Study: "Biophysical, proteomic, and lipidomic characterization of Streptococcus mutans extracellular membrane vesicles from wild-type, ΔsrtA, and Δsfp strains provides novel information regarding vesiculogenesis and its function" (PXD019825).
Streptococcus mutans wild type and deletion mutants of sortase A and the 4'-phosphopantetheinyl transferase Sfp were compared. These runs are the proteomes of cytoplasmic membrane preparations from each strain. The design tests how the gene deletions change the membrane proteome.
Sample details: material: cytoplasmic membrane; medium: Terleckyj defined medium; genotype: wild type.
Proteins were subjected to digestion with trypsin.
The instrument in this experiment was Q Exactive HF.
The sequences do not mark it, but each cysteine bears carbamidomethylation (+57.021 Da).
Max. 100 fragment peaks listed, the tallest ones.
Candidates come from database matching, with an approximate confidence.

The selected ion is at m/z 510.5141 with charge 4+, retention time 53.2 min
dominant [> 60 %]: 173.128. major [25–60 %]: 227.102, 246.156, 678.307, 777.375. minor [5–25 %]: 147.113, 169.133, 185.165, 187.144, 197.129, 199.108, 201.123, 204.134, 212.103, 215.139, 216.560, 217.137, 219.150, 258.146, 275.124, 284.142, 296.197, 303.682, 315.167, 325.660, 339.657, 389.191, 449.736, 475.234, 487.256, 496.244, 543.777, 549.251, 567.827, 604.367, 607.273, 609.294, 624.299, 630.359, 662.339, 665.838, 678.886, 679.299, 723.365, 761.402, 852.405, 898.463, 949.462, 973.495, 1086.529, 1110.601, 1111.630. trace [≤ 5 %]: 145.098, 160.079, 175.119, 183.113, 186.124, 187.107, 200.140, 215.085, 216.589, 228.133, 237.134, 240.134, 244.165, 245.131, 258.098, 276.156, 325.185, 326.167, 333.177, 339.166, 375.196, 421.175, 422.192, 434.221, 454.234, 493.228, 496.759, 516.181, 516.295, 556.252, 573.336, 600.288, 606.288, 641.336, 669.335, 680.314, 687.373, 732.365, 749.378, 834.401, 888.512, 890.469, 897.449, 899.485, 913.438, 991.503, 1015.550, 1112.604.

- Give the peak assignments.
  678.307	b(6)
777.375	b(7)
496.244	y(4)
949.462	y(8)
389.191	b(7) 2+
204.134	y(2)
624.299	y(5)
487.256	b(9)-H2O 2+
147.113	y(1)
723.365	y(6)
339.657	b(6) 2+
275.124	b(2)
607.273	y(5)-NH3
475.234	y(8) 2+
973.495	b(9)-H2O
852.405	y(7)
315.167	y(3)-H2O
749.378	a(7)
606.288	y(5)-H2O
326.167	internal-VPE
333.177	y(3)
991.503	b(9)
834.401	y(7)-H2O
186.124	y(2)-H2O
890.469	b(8)
422.192	b(3)
187.107	y(2)-NH3
493.228	b(4)

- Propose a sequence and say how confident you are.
  HHFAGQVITVPEVQYEGK
Reliability: confident
Other contenders: none close

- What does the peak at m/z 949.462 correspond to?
  For m/z 949.462, the assignment is y(8): the last 8 residues (PEVQYEGK), charge 1+.

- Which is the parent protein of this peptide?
  Riboflavin biosynthesis protein (IGS65_002560, A0AAX1K3T6), residues 142 to 159.